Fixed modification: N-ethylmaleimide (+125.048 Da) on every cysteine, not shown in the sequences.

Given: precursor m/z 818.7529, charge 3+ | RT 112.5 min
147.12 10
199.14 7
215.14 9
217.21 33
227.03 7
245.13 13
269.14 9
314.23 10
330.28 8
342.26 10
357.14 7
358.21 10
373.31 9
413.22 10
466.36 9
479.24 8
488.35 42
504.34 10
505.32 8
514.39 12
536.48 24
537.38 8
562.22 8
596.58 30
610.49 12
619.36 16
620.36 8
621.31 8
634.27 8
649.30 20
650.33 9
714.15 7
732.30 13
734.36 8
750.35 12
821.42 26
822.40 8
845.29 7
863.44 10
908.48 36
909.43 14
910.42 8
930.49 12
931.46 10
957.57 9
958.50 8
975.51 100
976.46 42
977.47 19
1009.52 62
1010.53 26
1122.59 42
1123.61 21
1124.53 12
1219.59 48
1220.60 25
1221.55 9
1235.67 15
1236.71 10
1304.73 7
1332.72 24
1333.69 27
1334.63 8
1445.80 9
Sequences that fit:
1. CIAVHPTQPFILTSSDDMLIK, 0.99
Modifications: only the fixed ones; Elemental formula: C110H176N26O33S2; Theoretical neutral mass: 2453.2335 Da; Share of listed intensity explained: 66%; Bond coverage: 14 of 20; Neutral mass: 2453.237 Da; Residues whose order the peaks leave open: C1-I2, V4-H5, P6-Q8, P9-F10
Interpreted peaks: 147.12 y(1) | 373.31 y(3) | 504.34 y(4) | 619.36 y(5) | 734.36 y(6) | 821.42 y(7) | 908.48 y(8) | 1009.52 y(9) | 1122.59 y(10) | 562.22 y(10)++ | 1235.67 y(11) | 342.26 b(2) | 413.22 b(3) | 649.30 b(5) | 975.51 b(8) | 488.35 b(8)++ | 1219.59 b(10) | 610.49 b(10)++ | 1332.72 b(11) | 1445.80 b(12) | 957.57 b(8)-H2O | 314.23 a(2) | 621.31 a(5) | 1304.73 a(11) | 620.36 y(5) iso1 | 650.33 b(5) iso1 | 822.40 y(7) iso1 | 909.43 y(8) iso1 | 976.46 b(8) iso1 | 1010.53 y(9) iso1 | 1123.61 y(10) iso1 | 1220.60 b(10) iso1 | 1236.71 y(11) iso1

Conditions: The study covers Homo sapiens and Mus musculus. Sample details: extract: in-gel tryptic digest. Protease: trypsin. How were the spectra acquired? On Orbitrap Fusion Lumos, using HCD. Fragments were measured at unit resolution, so match them within 0.5 m/z.